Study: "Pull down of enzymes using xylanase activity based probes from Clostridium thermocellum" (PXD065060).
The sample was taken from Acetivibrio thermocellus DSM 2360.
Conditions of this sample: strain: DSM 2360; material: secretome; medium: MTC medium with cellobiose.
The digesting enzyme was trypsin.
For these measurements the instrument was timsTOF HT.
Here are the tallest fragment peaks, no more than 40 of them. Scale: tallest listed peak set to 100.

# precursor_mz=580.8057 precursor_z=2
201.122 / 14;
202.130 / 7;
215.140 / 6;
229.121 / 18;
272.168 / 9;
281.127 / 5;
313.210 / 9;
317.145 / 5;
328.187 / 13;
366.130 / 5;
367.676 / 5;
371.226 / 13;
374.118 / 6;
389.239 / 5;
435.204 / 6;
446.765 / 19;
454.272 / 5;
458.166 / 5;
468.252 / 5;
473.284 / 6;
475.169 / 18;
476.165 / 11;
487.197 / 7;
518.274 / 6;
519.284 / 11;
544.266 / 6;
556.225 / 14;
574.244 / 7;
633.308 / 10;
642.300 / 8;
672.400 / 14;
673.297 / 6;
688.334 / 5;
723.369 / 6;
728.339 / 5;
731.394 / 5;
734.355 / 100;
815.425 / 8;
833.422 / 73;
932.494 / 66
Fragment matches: y3 +EIK 389.239 | y5 +DE 633.308 | y6 +T 734.355 | y7 +V 833.422 | y8 +V 932.494 | b2 +DI 229.121 | b3 +V 328.187 | y3-H2O 371.226 | a2 201.122 | internal DEE 374.118 | internal TDEE 475.169
Candidate: DIVVTDEEIK [secure, 99%]
Share of listed intensity explained: 61%
Bonds covered: 5 of 9
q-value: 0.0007
Observed mass: 1159.597 Da